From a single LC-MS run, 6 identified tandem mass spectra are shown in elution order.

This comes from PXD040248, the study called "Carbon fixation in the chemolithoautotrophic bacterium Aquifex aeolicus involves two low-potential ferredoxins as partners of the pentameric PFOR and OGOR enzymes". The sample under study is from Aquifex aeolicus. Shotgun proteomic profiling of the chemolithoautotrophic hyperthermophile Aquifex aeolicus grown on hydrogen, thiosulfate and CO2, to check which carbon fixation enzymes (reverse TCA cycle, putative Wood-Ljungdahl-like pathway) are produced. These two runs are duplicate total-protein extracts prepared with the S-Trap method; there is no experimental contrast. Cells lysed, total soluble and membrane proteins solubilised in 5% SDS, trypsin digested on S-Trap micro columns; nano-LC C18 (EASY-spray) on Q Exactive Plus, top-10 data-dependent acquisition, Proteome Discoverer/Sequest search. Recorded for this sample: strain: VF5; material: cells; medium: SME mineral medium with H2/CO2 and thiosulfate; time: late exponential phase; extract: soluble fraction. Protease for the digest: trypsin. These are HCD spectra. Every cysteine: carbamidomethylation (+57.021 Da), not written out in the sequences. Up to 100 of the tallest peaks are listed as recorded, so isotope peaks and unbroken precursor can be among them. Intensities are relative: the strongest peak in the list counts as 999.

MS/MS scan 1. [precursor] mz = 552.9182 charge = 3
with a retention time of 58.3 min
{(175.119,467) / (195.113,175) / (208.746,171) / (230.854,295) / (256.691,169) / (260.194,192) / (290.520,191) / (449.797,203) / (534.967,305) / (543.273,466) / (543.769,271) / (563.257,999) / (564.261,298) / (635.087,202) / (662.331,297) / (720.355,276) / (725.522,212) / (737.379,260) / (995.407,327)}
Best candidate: KLYEEGCDVECVR
Confidence in the match: 0.90
Could also be: n/a
Monoisotopic mass: 1655.7283 Da; Backbone bonds with an ion: 4 of 12; Protein's organism: Aquifex aeolicus
Fragment ions: 175.119 [y1], 563.257 [y4], 564.261 [y4+i], 662.331 [y5], 720.355 [b6], 995.407 [b8]

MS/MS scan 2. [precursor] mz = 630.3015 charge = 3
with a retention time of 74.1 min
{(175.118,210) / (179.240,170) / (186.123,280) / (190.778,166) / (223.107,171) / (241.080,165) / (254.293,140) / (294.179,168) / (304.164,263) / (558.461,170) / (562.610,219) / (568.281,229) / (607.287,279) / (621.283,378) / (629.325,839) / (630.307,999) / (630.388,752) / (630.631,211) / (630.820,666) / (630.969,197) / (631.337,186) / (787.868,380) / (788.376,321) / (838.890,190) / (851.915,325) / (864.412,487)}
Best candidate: GEKDFVSYVDKTSEER
Confidence in the match: 0.90
Could also be: n/a
Monoisotopic mass: 1887.8850 Da; Backbone bonds with an ion: 7 of 15; Protein's organism: Aquifex aeolicus
Fragment ions: 175.118 [y1], 304.164 [y2], 568.281 [y14(3+)], 607.287 [y10(2+)], 621.283 [y5], 787.868 [y13(2+)], 788.376 [y13(2+)+i], 851.915 [y14(2+)], 864.412 [y7]

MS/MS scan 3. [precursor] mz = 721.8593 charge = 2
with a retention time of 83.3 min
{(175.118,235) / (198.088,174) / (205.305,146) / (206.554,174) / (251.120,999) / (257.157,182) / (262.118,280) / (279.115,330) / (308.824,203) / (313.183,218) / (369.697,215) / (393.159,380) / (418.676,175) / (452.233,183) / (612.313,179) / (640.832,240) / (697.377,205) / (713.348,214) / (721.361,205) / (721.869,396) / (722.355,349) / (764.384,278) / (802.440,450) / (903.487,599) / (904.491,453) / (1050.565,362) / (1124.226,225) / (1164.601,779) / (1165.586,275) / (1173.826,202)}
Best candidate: MFNFTEEQIKR
Confidence in the match: 0.99
Could also be: n/a
Monoisotopic mass: 1441.7024 Da; Backbone bonds with an ion: 5 of 10; Protein's organism: Aquifex aeolicus
Fragment ions: 175.118 [y1], 251.120 [a2], 262.118 [internal FN], 279.115 [b2], 393.159 [b3], 713.348 [p-NH3(2+)], 802.440 [y6], 903.487 [y7], 904.491 [y7+i], 1050.565 [y8], 1164.601 [y9]

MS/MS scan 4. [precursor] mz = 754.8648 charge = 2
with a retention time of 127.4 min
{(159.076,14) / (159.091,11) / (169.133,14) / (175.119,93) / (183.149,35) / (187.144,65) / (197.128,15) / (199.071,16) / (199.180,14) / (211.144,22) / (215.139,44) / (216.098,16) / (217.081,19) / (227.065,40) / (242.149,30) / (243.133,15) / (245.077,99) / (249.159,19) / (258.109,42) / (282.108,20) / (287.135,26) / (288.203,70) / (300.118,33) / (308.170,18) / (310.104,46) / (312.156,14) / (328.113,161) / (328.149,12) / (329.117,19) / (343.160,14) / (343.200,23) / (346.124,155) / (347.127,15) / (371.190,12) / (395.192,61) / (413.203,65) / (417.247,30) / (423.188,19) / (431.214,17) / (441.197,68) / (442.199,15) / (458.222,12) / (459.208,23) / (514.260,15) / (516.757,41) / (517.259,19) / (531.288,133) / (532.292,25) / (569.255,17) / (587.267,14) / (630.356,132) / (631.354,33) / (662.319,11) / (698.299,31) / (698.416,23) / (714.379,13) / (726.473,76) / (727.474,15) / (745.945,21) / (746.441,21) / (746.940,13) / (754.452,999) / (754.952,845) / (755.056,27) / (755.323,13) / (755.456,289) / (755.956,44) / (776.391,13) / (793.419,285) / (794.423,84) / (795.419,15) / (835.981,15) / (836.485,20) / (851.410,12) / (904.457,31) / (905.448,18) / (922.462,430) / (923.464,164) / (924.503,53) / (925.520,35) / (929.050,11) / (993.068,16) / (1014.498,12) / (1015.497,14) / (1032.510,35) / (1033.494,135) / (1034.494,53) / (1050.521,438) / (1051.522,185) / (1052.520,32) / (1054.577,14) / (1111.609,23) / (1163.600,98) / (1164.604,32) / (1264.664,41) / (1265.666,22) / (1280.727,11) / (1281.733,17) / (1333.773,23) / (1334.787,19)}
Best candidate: EDTLQEYVNELR
Confidence in the match: 0.99
Could also be: n/a
Monoisotopic mass: 1507.7155 Da; Backbone bonds with an ion: 10 of 11; Protein's organism: Aquifex aeolicus
Fragment ions: 175.119 [y1], 187.144 [internal TL-CO], 197.128 [internal TL-H2O], 215.139 [internal TL], 217.081 [a2], 227.065 [b2-H2O], 242.149 [internal LQ], 243.133 [internal EL], 245.077 [b2], 258.109 [internal QE], 288.203 [y2], 328.113 [b3-H2O], 329.117 [b3-H2O+i], 343.160 [internal VNE], 343.200 [internal TLQ], 346.124 [b3], 347.127 [b3+i], 371.190 [internal LQE], 417.247 [y3], 431.214 [a4], 441.197 [b4-H2O], 442.199 [b4-H2O+i], 458.222 [internal DTLQ], 459.208 [b4], 514.260 [y4-NH3], 516.757 [y8-H2O(2+)], 517.259 [y8-H2O(2+)+i], 531.288 [y4], 532.292 [y4+i], 569.255 [b5-H2O], 587.267 [b5], 630.356 [y5], 631.354 [y5+i], 698.299 [b6-H2O], 776.391 [y6-NH3], 793.419 [y6], 794.423 [y6+i], 904.457 [y7-H2O], 922.462 [y7], 923.464 [y7+i], 1032.510 [y8-H2O], 1033.494 [y8-NH3], 1034.494 [y8-NH3+i], 1050.521 [y8], 1051.522 [y8+i], 1052.520 [y8+2i], 1163.600 [y9], 1164.604 [y9+i]

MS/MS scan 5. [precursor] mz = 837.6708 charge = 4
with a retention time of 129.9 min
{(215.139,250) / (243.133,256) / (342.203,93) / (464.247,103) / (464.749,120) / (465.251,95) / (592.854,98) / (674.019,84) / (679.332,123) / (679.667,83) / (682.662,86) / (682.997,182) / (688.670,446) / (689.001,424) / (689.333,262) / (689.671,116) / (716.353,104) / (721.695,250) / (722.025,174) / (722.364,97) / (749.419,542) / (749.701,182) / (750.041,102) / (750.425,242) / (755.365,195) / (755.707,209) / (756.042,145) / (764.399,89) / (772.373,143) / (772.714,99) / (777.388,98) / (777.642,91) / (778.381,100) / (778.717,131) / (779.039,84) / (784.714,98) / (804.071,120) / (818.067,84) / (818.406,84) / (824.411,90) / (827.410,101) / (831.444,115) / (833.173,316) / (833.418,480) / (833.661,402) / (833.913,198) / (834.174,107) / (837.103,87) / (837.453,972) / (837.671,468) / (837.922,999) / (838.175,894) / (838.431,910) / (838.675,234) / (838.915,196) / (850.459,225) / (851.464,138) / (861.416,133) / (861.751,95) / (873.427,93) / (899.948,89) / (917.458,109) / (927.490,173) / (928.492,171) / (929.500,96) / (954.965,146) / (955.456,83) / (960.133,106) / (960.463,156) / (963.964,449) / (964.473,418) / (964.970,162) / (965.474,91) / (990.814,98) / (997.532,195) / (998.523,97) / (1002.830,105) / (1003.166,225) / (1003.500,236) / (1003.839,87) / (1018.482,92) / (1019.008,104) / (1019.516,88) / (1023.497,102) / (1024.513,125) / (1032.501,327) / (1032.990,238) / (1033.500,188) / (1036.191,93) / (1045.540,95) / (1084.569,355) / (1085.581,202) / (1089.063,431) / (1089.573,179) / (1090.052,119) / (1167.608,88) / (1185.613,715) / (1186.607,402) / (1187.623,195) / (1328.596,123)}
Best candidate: EIVKELEEENDERAIEHVTSFTPFGSITK
Confidence in the match: 0.98
Could also be: n/a
Monoisotopic mass: 3346.6569 Da; Backbone bonds with an ion: 11 of 28; Protein's organism: Aquifex aeolicus
Fragment ions: 215.139 [a2], 243.133 [b2], 342.203 [b3], 674.019 [y18(3+)], 688.670 [b17(3+)], 689.001 [b17(3+)+i], 689.333 [b17(3+)+2i], 689.671 [b17(3+)+3i], 721.695 [b18(3+)], 722.025 [b18(3+)+i], 722.364 [b18(3+)+2i], 749.419 [y7], 750.425 [y7+i], 755.365 [b19(3+)], 833.173 [p-H2O(4+)], 833.418 [b21(3+)], 837.671 [p(4+)], 837.922 [p(4+)+i], 838.175 [p(4+)+2i], 838.431 [p(4+)+3i], 850.459 [y8], 851.464 [y8+i], 954.965 [b16-H2O(2+)], 960.133 [y25(3+)], 960.463 [y25(3+)+i], 963.964 [b16(2+)], 964.473 [b16(2+)+i], 964.970 [b16(2+)+2i], 965.474 [b16(2+)+3i], 997.532 [y9], 1002.830 [y26(3+)], 1003.166 [y26(3+)+i], 1003.500 [y26(3+)+2i], 1003.839 [y26(3+)+3i], 1023.497 [b17-H2O(2+)], 1032.501 [b17(2+)], 1084.569 [y10], 1085.581 [y10+i], 1167.608 [y11-H2O], 1185.613 [y11], 1186.607 [y11+i], 1328.596 [b11]

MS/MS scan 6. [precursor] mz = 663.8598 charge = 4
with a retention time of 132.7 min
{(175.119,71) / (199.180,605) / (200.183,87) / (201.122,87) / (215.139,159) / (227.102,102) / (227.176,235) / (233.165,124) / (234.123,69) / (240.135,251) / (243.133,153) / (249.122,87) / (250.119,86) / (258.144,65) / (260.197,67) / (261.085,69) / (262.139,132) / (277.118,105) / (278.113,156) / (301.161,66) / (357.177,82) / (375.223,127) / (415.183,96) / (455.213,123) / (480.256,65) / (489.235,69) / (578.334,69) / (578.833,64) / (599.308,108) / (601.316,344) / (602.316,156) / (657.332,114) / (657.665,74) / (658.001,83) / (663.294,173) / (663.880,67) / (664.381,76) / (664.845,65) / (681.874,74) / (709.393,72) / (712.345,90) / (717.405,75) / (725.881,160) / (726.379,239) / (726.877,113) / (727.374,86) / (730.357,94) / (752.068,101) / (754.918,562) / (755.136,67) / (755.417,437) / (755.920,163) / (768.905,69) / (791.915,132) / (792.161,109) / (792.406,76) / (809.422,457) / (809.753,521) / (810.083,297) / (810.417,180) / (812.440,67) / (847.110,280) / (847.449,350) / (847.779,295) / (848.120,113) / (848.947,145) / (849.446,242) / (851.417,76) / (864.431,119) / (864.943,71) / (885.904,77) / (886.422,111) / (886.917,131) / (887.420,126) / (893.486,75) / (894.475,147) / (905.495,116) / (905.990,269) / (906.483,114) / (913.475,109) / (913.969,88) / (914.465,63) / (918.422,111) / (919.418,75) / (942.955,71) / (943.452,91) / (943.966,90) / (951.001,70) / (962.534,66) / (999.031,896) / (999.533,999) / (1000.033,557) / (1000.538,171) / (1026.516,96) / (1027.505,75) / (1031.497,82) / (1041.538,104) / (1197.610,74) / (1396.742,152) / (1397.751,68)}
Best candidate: ILGDEKPIYDIRPADLLEPELDK
Confidence in the match: 0.99
Could also be: n/a
Monoisotopic mass: 2651.4058 Da; Backbone bonds with an ion: 12 of 22; Protein's organism: Aquifex aeolicus
Fragment ions: 199.180 [a2], 200.183 [a2+i], 215.139 [internal LE-CO], 227.102 [internal EP], 227.176 [b2], 240.135 [internal EK-H2O], 243.133 [internal LE], 258.144 [internal EK], 262.139 [y2], 301.161 [y5(2+)], 357.177 [y6-NH3(2+)], 375.223 [y3], 415.183 [internal LGDE], 455.213 [internal PELD], 489.235 [internal PIYD], 601.316 [y5], 602.316 [internal PIYDI], 712.345 [y6-H2O], 730.357 [y6], 752.068 [y19(3+)], 754.918 [y13(2+)], 755.417 [y13(2+)+i], 755.920 [y13(2+)+2i], 809.422 [y21(3+)], 809.753 [y21(3+)+i], 810.083 [y21(3+)+2i], 810.417 [y21(3+)+3i], 812.440 [y14(2+)], 847.110 [y22(3+)], 847.449 [y22(3+)+i], 847.779 [y22(3+)+2i], 848.120 [y22(3+)+3i], 848.947 [b15(2+)], 849.446 [b15(2+)+i], 905.495 [b16(2+)], 999.031 [y17(2+)], 999.533 [y17(2+)+i], 1000.033 [y17(2+)+2i], 1000.538 [y17(2+)+3i], 1396.742 [b12-NH3], 1397.751 [b12-NH3+i]